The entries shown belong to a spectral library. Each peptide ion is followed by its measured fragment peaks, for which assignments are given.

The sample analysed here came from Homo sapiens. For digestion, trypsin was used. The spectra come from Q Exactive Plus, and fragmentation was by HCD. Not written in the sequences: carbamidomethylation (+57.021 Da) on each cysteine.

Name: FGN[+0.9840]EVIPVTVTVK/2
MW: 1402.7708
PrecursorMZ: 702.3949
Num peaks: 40
102.06 6 imm. E
120.08 63 imm. F
129.10 7 y_1-18
147.11 11 y_1
177.10 8 a_2
197.13 7 internal-PV
199.07 11
201.12 7 internal-VT
205.10 10 b_2
217.08 26 internal-N[+0.9840]E-28
245.08 22 internal-N[+0.9840]E
263.07 6
280.17 10 internal-PVT-18
298.18 14 internal-PVT
302.10 12 internal-GN[+0.9840]E
320.12 6 b_3
344.15 20 internal-N[+0.9840]EV
347.23 15 y_3
355.16 6
373.17 7
376.15 6
379.23 11
397.25 10 internal-PVTV
401.17 10 internal-GN[+0.9840]EV
421.17 9 a_4
446.30 9 y_4
449.17 14 b_4
480.28 19
498.29 9 internal-PVTVT
502.23 7
503.21 8
520.24 11 a_5
547.35 15 y_5
548.23 8 b_5
579.35 13
597.36 6 internal-PVTVTV
743.47 100 y_7
852.44 7
856.55 30 y_8
955.62 22 y_9
Confidence: 99%

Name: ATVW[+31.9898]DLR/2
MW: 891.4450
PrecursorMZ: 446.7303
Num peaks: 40
100.08 17
102.06 6
110.06 6
110.07 15
120.08 24
122.07 25
127.09 9
129.10 23
130.09 7
136.08 8
145.10 27 a_2
147.11 13
152.08 17
155.08 9 b_2-18
158.09 14 y_1-17
173.09 19 b_2
173.13 22 internal-TV-28
175.12 66 y_1
180.08 22
183.11 10 internal-TV-18
201.12 10 internal-TV
245.14 9
254.15 11 b_3-18
271.18 17 y_2-17
273.14 9
288.20 100 y_2
368.90 6
403.23 23 y_3
437.26 15
472.32 7
502.34 8
546.23 8
600.38 17
603.29 10 y_4-18
604.28 7 y_4-17
620.29 6
621.30 28 y_4
654.39 21
713.47 18
720.37 27 y_5
Confidence: 90%